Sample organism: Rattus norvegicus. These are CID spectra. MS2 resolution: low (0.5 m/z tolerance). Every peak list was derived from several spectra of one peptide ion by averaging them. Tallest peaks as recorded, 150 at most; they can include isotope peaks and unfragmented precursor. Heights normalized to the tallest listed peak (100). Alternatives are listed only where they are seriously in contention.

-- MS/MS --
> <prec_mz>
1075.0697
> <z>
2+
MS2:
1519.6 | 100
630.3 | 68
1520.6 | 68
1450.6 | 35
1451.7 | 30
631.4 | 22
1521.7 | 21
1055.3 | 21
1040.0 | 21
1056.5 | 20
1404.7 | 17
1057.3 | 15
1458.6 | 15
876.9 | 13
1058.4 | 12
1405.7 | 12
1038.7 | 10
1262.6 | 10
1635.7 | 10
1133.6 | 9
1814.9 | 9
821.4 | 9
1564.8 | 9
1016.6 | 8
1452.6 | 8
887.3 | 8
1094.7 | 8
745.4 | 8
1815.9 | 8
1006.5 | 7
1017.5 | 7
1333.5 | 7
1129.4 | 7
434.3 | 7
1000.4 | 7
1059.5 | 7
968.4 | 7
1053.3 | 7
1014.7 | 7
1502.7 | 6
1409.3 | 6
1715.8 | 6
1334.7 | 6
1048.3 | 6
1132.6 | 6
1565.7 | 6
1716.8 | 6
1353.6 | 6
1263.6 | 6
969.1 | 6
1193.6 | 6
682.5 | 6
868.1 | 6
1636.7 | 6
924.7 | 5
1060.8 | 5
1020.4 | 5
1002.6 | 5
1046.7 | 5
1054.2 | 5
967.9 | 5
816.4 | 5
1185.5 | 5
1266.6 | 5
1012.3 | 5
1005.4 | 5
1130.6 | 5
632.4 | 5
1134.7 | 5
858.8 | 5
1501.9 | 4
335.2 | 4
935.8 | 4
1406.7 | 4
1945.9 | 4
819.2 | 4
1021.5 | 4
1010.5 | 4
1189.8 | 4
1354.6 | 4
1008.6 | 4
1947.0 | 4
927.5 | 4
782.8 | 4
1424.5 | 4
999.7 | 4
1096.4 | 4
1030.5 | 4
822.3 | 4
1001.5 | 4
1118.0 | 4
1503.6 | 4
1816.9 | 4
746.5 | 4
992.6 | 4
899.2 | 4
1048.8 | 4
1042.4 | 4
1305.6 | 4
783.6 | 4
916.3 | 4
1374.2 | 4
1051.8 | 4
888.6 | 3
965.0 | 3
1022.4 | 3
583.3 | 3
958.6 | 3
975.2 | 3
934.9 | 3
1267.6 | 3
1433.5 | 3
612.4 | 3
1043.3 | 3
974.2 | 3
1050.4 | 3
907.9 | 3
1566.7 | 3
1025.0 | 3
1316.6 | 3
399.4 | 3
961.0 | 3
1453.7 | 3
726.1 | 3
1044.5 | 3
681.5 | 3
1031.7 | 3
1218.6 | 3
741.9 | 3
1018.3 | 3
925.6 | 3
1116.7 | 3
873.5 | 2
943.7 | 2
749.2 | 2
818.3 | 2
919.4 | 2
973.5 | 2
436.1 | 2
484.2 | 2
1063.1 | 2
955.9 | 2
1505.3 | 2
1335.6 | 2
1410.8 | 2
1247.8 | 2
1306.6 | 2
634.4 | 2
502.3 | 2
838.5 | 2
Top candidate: TLSLVANPSHLEAADPVVMGK
Probability: 0.99
Could also be: none
Modifications: none | Formula: C94H157N25O30S | Calculated monoisotopic mass: 2148.1249 Da | Explained intensity: 48% | Order taken from the database: T1-V5, P16-V17, G20-K21
Ions assigned: 335.2 y3, 434.3 y4, 630.3 y6, 631.4 y6 isotope, 745.4 y7, 746.5 y7 isotope, 816.4 y8, 887.3 y9, 1016.6 y10, 1020.4 b10, 1133.6 b11, 1134.7 b11 isotope, 1262.6 b12, 1263.6 b12 isotope, 1266.6 y12, 1267.6 y12 isotope, 1316.6 b13-17, 1353.6 y13, 1354.6 y13 isotope, 1404.7 b14, 1405.7 b14 isotope, 1450.6 y14, 1451.7 y14 isotope, 1502.7 b15-17, 1503.6 b15-17 isotope, 1519.6 b15, 1520.6 b15 isotope, 1564.8 y15, 1565.7 y15 isotope, 1635.7 y16, 1636.7 y16 isotope, 1715.8 b17, 1814.9 b18, 1815.9 b18 isotope, 1945.9 b19, 1947.0 b19 isotope